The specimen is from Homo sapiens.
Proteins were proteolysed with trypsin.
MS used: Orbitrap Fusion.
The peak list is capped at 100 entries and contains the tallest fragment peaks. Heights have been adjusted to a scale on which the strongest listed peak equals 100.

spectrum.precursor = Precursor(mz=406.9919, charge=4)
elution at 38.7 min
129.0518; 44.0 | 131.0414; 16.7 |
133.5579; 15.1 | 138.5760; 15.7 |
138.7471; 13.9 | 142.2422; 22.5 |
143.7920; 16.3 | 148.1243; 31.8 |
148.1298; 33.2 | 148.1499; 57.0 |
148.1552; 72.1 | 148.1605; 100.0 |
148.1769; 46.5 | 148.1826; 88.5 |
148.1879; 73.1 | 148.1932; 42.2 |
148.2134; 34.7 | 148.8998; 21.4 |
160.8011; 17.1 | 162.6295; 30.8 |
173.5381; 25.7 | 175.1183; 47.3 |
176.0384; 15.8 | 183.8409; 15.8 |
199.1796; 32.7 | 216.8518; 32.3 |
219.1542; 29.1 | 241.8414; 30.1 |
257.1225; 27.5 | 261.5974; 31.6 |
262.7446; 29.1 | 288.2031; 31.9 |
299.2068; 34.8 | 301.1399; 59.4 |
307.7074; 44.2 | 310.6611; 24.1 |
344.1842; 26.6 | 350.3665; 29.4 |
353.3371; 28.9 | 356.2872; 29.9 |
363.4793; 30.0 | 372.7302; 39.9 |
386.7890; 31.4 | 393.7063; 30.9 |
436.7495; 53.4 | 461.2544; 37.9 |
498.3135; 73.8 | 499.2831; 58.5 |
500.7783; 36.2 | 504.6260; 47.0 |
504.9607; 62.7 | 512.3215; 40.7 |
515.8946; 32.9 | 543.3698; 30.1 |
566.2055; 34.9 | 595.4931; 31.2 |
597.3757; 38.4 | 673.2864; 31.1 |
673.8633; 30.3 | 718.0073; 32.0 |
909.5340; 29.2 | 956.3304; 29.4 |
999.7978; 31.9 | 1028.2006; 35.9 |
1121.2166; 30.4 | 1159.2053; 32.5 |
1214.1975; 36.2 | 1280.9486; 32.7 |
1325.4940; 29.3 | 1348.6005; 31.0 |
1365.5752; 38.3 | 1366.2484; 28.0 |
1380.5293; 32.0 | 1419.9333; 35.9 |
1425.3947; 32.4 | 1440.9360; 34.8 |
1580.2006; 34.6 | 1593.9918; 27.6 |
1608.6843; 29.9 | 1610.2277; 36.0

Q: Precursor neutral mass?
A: First m/z − 1.00728, then × 4: 1623.938 Da.

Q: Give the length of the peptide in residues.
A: A total of 13 residues.

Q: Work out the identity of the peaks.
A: 175.12 y1; 288.20 y2; 307.71 y5^2; 436.75 y7^2; 500.78 y8^2; 504.63 y12^3; 512.32 b4; 498.31 y4-NH3; 597.38 y5-NH3; 199.18 a2; 504.96 y12^3 iso1

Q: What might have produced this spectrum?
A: LIRELQEEVARLR
ID confidence: 0.99
Other contenders: none found

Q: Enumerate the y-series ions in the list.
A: y1, y2, y5, y7, y8 and y12.